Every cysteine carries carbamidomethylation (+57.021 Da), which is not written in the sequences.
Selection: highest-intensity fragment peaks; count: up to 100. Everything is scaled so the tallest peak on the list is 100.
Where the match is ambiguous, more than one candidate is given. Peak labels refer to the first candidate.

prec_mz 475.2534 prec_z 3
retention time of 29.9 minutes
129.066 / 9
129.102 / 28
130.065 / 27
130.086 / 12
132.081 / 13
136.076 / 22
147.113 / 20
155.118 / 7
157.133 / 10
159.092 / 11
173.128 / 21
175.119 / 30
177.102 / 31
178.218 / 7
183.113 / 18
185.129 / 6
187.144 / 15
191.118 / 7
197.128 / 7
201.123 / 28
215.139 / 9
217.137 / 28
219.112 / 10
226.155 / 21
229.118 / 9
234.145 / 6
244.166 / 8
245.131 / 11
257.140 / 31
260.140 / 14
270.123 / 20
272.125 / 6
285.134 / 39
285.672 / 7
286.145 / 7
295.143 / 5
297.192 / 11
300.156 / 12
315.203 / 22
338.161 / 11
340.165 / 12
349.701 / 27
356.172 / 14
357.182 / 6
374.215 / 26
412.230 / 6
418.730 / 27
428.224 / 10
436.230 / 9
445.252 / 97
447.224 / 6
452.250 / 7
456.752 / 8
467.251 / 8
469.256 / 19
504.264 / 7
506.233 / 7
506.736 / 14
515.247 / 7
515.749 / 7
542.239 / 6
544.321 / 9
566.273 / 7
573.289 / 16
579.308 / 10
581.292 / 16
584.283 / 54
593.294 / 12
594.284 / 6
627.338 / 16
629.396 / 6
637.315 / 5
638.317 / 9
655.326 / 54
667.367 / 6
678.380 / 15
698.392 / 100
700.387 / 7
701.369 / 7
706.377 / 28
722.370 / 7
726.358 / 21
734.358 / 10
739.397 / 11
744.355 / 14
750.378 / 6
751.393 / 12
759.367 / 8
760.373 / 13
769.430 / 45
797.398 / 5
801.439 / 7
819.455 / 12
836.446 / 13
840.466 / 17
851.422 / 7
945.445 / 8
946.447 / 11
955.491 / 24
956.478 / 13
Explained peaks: 175.119 y1 +R; 374.215 y3 +AQ; 445.252 y4 +A; 544.321 y5 +V; 698.392 y7 +AT[Dehydrated]; 349.701 y7++; 769.430 y8 +A; 840.466 y9 +A; 955.491 y10 +D; 285.134 b2 +HF; 356.172 b3 +A; 469.256 b4 +L; 584.283 b5 +D; 655.326 b6 +A; 726.358 b7 +A; 797.398 b8 +A; 428.224 y4-NH3; 338.161 b3-H2O; 566.273 b5-H2O; 637.315 b6-H2O; 257.140 a2; 155.118 int(T[Dehydrated]V-CO); 157.133 int(AL-CO); 183.113 int(T[Dehydrated]V); 185.129 int(AL); 191.118 int(FA-CO); 201.123 int(LD-CO); 219.112 int(FA); 229.118 int(LD); 300.156 int(ALD); 447.224 int(FALD)
Assignment: HFALDAAAT[Dehydrated]VAAQR - very likely, 90%
Elemental formula: C63H98N20O18 | Monoisotopic mass: 1422.7368 Da | Error: +1.1 ppm | Intensity explained: 48% | Cleavages seen: 11 of 13 | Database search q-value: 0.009 | Source protein: Angiomotin (AMOT, Q4VCS5) | Location: 693-706 | Order taken from the database: H1-F2, A12-Q13

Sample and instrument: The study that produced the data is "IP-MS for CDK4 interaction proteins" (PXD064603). organism=Homo sapiens. Flag immunoprecipitation-mass spectrometry was used to find proteins that interact with CDK4, seeking deubiquitinases that control CDK4 stability. HEK-293T cells were transfected with Flag-tagged CDK4 or an empty Flag vector and the anti-Flag pull-downs were compared. Conditions of this sample: strain: HEK-293T; material: cells; genotype: Flag-CDK4 overexpression; treatment: anti-Flag immunoprecipitation; time: 48 h after transfection; extract: Flag M2-agarose pull-down, SDS-PAGE. Peptides were generated by digestion with trypsin. Instrument used: Orbitrap Fusion Lumos. Fragmentation used: HCD.